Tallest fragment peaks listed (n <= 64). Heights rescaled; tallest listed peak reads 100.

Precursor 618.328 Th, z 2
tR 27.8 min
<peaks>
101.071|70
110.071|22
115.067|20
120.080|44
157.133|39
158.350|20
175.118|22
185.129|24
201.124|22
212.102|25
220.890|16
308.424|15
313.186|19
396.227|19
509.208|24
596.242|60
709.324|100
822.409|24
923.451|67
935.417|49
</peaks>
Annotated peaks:
101.071,imm. Q
157.133,a2+
175.118,y1+
185.129,b2+
201.124,internal LS
313.186,b3+
396.227,b4-H2O+
509.208,y4+
596.242,y5+
709.324,y6+
822.409,y7+
923.451,y8+
First choice: ALQTLLSSC(cam)SR
Assignment confidence: 90%
Molecular formula: C50H90N16O18S | Cleavages seen: 7 of 10 | Protein match: S-phase kinase-associated protein 2 (SKP2, Q13309) | Position in protein: 247-257 | Termini: one end was not made by the enzyme

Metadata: Biological source: Homo sapiens. The proteins had been digested by trypsin. Peptide fragmentation: HCD.